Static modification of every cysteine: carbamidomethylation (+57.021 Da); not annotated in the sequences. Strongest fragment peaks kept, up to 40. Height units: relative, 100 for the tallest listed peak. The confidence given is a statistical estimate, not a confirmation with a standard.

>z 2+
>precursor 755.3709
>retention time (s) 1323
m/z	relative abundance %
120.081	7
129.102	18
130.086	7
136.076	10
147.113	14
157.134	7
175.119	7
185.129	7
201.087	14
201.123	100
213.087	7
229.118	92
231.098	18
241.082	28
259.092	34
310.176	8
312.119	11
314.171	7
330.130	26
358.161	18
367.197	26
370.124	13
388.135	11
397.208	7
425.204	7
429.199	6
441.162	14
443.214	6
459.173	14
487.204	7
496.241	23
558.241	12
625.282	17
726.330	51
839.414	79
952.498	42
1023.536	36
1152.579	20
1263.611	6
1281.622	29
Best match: VEEEAILTEEGYK
How sure: 99%
Elemental formula: C66H104N14O26 | Calculated monoisotopic mass: 1508.7246 Da | Intensity explained: 94% | Protein match: Transcription elongation factor GreA (greA, B5Y9H5) | Residues whose order the peaks leave open: V1-E2
Peak annotations: y1-H2O 129.102, y1-NH3 130.086, Imm-Y 136.076, y1 147.113, int(AI-CO) 157.134, int(AI) 185.129, int(EA) 201.087, a2 201.123, int(TE-H2O) 213.087, b2 229.118, int(TE) 231.098, int(EE-H2O) 241.082, int(EE) 259.092, y2 310.176, int(EEA-H2O) 312.119, int(EAI) 314.171, int(EEA) 330.130, b3 358.161, y3 367.197, int(EEE-H2O) 370.124, int(EEE) 388.135, int(EEAI) 443.214, int(EEEA) 459.173, b4 487.204, y4 496.241, b5 558.241, y5 625.282, y6 726.330, y7 839.414, y8 952.498, y9 1023.536, y10 1152.579, y11-H2O 1263.611, y11 1281.622

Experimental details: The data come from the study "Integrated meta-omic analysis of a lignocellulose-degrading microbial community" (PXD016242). Experimental condition: organism: SEM1b microbial consortium (Ruminiclostridium thermocellum, Coprothermobacter proteolyticus, Methanothermobacter thermautotrophicus and others); material: cells from culture; medium: spruce cellulose medium; time: 13 h. The sample was digested using trypsin. Spectra were acquired by HCD fragmentation; the instrument was Q Exactive.